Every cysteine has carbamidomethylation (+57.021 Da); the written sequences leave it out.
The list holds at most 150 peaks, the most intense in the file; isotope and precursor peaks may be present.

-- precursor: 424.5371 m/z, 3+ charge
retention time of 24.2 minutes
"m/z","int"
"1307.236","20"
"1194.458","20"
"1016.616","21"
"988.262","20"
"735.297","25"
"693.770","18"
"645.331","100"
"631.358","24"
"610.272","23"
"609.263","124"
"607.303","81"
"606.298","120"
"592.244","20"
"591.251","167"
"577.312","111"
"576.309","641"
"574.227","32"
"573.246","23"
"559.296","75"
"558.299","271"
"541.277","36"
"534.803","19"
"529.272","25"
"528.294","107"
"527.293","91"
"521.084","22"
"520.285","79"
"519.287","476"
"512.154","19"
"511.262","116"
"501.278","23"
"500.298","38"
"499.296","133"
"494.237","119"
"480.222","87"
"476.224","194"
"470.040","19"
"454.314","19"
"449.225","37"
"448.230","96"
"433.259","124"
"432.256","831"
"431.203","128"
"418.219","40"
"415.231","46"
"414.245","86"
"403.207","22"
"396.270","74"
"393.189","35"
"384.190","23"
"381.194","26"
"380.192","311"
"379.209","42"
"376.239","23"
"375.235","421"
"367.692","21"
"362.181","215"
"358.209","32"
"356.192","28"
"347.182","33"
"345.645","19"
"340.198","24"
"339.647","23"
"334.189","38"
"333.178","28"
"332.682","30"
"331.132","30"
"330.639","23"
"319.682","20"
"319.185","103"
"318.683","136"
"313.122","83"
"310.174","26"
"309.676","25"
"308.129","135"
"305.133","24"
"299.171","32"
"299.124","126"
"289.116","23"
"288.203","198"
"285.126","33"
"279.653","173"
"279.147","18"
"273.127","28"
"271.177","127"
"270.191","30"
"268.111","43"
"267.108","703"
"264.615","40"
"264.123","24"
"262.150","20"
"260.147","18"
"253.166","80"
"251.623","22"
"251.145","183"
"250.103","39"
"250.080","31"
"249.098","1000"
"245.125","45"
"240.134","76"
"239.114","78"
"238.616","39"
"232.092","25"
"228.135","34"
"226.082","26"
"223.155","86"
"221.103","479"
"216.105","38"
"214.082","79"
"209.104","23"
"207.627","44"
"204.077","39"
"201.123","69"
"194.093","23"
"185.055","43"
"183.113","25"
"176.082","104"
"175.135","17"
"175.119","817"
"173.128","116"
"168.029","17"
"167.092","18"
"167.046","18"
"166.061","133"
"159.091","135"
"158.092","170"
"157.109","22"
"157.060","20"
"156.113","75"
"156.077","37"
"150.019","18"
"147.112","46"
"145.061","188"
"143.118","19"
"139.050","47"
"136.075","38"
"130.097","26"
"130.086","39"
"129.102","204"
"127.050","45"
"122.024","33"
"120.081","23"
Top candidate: EHLNDSGSGSLR
Estimated confidence: 99%
PTMs: none
Monoisotopic mass: 1270.5902 Da
Precursor error: -0.6 ppm
Intensity explained: 64%
Cleavages seen: 10 of 11
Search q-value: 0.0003
Protein match: Conserved domain protein (TDE_2737, Q73J39)
Position in protein: 84-95
Observed mass: 1270.589 Da
Order not fixed by the main ion series: E1-H2
Peak assignments: int SG-H2O (127.050), int SG (145.061), y1-H2O+ (157.109), y1-NH3+ (158.092), int SL-CO (173.128), y1+ (175.119), int SL-H2O (183.113), int SL (201.123), y4-H2O++ (207.627), int SGS-H2O (214.082), int LN (228.135), int SGS (232.092), b4-H2O++ (238.616), a2+ (239.114), b2-H2O+ (249.098), b2-H2O+ isotope (250.103), y5-H2O++ (251.145), y5++ (260.147), b2+ (267.108), b2+ isotope (268.111), y2-H2O+ (270.191), y2-NH3+ (271.177), y6-H2O++ (279.653), y2+ (288.203), int SGSG (289.116), b5++ (305.133), b6-H2O++ (339.647), y3-NH3+ (358.209), b3-H2O+ (362.181), y3+ (375.235), y3+ isotope (376.239), b3+ (380.192), b3+ isotope (381.194), y4-H2O+ (414.245), y4-NH3+ (415.231), y4+ (432.256), y4+ isotope (433.259), b4-H2O+ (476.224), int HLND (480.222), b4+ (494.237), y5-H2O+ (501.278), y5+ (519.287), y6-H2O+ (558.299), y6+ (576.309), y6+ isotope (577.312), b5-H2O+ (591.251), b5+ (609.263), b5+ isotope (610.272), y7-H2O+ (645.331)

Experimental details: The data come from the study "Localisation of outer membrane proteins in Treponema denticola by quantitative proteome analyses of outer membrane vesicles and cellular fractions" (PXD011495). Species: Treponema denticola ATCC 35405. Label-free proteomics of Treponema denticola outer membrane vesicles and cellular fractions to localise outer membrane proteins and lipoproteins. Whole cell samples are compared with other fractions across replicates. Sample details: strain: ATCC 35405. enzyme=trypsin. Recorded with HCD fragmentation (instrument: Q Exactive).